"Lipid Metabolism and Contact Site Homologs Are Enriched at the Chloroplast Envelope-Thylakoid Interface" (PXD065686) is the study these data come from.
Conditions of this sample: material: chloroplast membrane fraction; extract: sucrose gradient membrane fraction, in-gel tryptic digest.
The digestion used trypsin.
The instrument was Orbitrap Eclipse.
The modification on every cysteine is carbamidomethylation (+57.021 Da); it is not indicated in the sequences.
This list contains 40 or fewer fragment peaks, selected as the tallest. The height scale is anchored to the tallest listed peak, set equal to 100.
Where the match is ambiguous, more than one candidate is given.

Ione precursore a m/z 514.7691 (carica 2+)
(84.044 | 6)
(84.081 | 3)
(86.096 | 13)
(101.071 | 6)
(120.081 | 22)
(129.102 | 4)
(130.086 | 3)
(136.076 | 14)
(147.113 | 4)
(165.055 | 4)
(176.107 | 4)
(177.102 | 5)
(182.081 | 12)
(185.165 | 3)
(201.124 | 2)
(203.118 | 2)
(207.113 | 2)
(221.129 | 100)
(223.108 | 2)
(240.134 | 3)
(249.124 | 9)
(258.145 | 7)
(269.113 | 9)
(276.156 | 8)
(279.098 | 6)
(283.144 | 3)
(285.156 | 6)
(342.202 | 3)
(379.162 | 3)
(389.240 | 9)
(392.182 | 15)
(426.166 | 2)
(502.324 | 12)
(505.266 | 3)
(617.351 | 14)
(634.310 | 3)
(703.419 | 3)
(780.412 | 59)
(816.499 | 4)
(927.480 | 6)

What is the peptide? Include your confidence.
TFYDLLEK
Reliability: 99%

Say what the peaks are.
y1 (147.113); y2 (276.156); y3 (389.240); y4 (502.324); y5 (617.351); y6 (780.412); y7 (927.480); b2 (249.124); y1-H2O (129.102); y1-NH3 (130.086); y2-H2O (258.145); a2 (221.129); YD internal (279.098); DLL internal (342.202); YDL internal (392.182); FYD internal (426.166); YDLL internal (505.266); imm(E-H2O) (84.044); imm(K-NH3) (84.081); imm(L/I) (86.096); imm(F) (120.081); imm(Y) (136.076)

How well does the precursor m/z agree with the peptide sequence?
By calculation the m/z is 514.7686, which means an error of +1.0 ppm.

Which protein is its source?
CP12 domain-containing protein (KIW84_064411, A0A9D4WA57, Pisum sativum), residues 47 to 54.